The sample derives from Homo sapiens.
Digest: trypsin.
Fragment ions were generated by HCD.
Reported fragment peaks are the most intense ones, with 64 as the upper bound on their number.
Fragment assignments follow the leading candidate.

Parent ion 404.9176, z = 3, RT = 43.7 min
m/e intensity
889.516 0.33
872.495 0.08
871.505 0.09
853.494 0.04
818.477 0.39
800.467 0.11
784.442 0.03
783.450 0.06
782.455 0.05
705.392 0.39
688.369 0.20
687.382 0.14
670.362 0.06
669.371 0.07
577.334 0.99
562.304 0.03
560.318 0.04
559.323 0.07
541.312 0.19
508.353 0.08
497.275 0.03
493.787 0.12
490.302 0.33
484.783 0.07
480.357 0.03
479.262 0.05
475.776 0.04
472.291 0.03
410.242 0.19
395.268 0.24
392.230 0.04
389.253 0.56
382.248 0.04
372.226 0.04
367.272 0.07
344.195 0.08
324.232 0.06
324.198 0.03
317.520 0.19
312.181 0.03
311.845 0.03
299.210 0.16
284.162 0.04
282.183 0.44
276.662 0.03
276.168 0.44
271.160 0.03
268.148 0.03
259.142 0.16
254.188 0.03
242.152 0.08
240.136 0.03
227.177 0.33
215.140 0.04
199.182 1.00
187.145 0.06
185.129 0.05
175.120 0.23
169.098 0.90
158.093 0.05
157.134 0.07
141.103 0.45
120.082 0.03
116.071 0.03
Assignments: 175.12 y1 +R | 276.17 y2 +T | 389.25 y3 +I | 490.30 y4 +T | 577.33 y5 +S | 705.39 y6 +Q | 818.48 y7 +L | 889.52 y8 +A | 493.79 y9++ +P | 227.18 b2 +LL | 324.23 b3 +P | 395.27 b4 +A | 508.35 b5 +L | 158.09 y1-NH3 | 259.14 y2-NH3 | 372.23 y3-NH3 | 472.29 y4-H2O | 559.32 y5-H2O | 687.38 y6-H2O | 688.37 y6-NH3 | 344.20 y6-H2O++ | 800.47 y7-H2O | 871.51 y8-H2O | 872.50 y8-NH3 | 484.78 y9-H2O++ | 199.18 a2 | 367.27 a4 | 480.36 a5 | 141.10 PA-CO internal | 157.13 AL-CO internal | 169.10 PA internal | 185.13 AL internal | 187.15 TI-CO internal | 215.14 TI internal | 242.15 LQ internal | 282.18 LPA internal | 410.24 PALQ internal | 497.28 PALQS internal
Putative IDs:
1. LLPALQSTITR 0.99
Mods: none
Chemical formula: C54H97N15O16
Monoisotopic mass: 1211.7238 Da
Mass error: +5.9 ppm
Cleavages seen: 9 of 10
Precursor neutral mass: 1211.731 Da